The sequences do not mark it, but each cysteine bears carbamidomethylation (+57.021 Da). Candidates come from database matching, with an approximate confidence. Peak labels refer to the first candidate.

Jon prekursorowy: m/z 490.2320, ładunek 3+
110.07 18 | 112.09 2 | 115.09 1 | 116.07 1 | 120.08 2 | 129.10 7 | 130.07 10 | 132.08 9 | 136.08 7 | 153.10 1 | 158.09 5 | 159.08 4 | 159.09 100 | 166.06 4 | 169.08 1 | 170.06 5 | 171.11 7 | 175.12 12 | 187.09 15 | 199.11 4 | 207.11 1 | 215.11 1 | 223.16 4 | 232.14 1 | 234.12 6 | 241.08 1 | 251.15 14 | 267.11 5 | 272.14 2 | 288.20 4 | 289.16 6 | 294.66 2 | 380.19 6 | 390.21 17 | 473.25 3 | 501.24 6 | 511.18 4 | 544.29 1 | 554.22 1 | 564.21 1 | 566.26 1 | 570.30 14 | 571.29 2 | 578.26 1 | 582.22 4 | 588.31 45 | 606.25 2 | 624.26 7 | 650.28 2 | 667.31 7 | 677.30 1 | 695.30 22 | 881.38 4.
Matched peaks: 175.12 = y1 +R | 232.14 = y2 +G | 289.16 = y3 +G | 390.21 = y4 +T | 588.31 = y6 +PT | 294.66 = y6++ | 251.15 = b2 +LH | 380.19 = b3 +E | 624.26 = b5 +ED | 695.30 = b6 +A | 881.38 = b7 +W | 158.09 = y1-NH3 | 215.11 = y2-NH3 | 272.14 = y3-NH3 | 473.25 = y5-H2O | 570.30 = y6-H2O | 571.29 = y6-NH3 | 606.25 = b5-H2O | 223.16 = a2 | 667.31 = a6 | 171.11 = PT-CO internal | 199.11 = PT internal | 267.11 = HE internal | 511.18 = HEED internal | 110.07 = H immonium | 112.09 = R-NH3 immonium | 159.09 = W immonium
Top candidate: LHEEDAWPTTGGR, probability 0.99
Molecular formula: C63H93N19O22
Error: -0.1 ppm
Explained intensity: 76%
Order not fixed by the main ion series: L1-H2, E4-D5, P8-T9

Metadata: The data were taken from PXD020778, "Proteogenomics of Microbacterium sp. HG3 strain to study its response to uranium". This sample is of Microbacterium sp. origin. Proteolysis was carried out with trypsin. Measurements were performed with Q Exactive HF as the instrument.